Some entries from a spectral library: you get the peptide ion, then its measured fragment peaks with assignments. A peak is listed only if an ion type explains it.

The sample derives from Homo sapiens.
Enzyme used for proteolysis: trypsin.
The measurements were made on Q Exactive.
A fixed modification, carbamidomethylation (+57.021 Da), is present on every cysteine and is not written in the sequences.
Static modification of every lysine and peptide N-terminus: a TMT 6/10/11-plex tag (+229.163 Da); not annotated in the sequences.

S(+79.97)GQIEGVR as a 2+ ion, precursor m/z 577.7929
112.087 <172> (imm R-17),
158.092 <381> (y1-17),
175.119 <999> (y1),
230.170 <667> (tag ion),
257.160 <105> (y2-17),
331.208 <676> (y3),
460.250 <150> (y4),
484.271 <223> (b3-98),
528.804 <714> (precursor-98^2),
573.335 <122> (y5),
582.246 <154> (b3),
726.396 <130> (b5-98),
758.413 <215> (y7),
783.416 <217> (b6-98)
Certainty: 0.99